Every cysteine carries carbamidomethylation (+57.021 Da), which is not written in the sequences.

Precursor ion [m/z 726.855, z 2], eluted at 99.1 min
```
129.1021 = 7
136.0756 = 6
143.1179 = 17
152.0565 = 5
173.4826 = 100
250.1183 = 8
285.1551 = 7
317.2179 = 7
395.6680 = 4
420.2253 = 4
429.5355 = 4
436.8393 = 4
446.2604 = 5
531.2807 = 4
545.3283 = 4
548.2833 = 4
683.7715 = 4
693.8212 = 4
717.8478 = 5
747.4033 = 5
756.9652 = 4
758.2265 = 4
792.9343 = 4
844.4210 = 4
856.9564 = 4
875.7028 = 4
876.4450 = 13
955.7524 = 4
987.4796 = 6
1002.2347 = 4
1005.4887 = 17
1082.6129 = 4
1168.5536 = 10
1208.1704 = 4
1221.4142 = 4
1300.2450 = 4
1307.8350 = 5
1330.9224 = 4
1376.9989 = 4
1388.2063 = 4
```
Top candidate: GLNYEEW(ox)VEGLK, probability 90%
Modifications: oxidation on W7; Calculated mass: 1451.6933 Da; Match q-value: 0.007; Order not shown by the fragments: G1-N3, G10-K12
Fragment assignments: a2 at 143.1179, y8 at 1005.4887, y7 at 876.4450, y9 at 1168.5536, b3 at 285.1551, y1-H2O at 129.1021, y3 at 317.2179, y8-H2O at 987.4796, imm. Y at 136.0756, y6 at 747.4033, precursor-H2O^2 at 717.8478, y4 at 446.2604, y5 at 545.3283

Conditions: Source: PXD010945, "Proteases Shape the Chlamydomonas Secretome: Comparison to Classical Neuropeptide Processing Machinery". Sample origin: Chlamydomonas reinhardtii. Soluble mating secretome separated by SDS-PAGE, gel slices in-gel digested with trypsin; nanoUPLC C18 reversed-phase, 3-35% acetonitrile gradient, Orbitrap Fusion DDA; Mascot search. Sample details: material: soluble secretome of mating gametes; extract: SDS-PAGE gel slice, tryptic digest. The enzyme used for digestion was trypsin. Instrument = Orbitrap Fusion; fragmentation = HCD.